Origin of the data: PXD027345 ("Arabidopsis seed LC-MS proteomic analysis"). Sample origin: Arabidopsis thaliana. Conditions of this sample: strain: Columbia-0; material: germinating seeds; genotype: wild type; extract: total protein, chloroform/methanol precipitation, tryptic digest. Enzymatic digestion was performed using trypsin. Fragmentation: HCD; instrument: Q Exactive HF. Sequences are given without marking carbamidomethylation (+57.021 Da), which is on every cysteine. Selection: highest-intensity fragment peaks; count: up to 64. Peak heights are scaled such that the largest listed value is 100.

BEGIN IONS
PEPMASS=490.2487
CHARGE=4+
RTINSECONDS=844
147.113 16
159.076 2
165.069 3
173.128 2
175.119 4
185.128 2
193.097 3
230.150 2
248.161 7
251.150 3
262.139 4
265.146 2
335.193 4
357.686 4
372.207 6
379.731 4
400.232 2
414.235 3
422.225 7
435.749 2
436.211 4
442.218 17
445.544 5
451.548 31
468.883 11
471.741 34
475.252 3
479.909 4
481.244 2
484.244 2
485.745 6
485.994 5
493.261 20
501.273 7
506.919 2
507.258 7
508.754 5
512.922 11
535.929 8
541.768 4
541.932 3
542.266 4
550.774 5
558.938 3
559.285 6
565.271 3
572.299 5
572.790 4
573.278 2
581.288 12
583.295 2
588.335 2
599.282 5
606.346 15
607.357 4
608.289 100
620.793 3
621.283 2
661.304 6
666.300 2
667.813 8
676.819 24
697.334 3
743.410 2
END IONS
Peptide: RRSEANLDASDHLASSTK - 99%
Molecular formula: C78H132N28O31; Calculated monoisotopic mass: 1956.9613 Da; Precursor mass error: +2.2 ppm; Matched intensity: 72%; Backbone bonds with an ion: 12 of 17; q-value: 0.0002; Precursor neutral mass: 1956.966 Da
Interpreted peaks: 147.113 = y_1 | 248.161 = y_2 | 335.193 = y_3 | 422.225 = y_4 | 493.261 = y_5 | 606.346 = y_6 | 743.410 = y_7 | 372.207 = y_7(2+) | 508.754 = y_10(2+) | 265.146 = b_4(2+) | 357.686 = b_6(2+) | 471.741 = b_8(2+) | 507.258 = b_9(2+) | 550.774 = b_10(2+) | 608.289 = b_11(2+) | 676.819 = b_12(2+) | 451.548 = b_12(3+) | 512.922 = b_14(3+) | 541.932 = b_15(3+) | 230.150 = y_2-18 | 475.252 = y_5-18 | 588.335 = y_6-18 | 583.295 = b_5-17 | 697.334 = b_6-17 | 541.768 = b_10-18(2+) | 542.266 = b_10-17(2+) | 599.282 = b_11-18(2+) | 667.813 = b_12-18(2+) | 485.745 = p-18(4+) | 485.994 = p-17(4+) | 159.076 = int. AS | 185.128 = int. LA | 251.150 = int. HL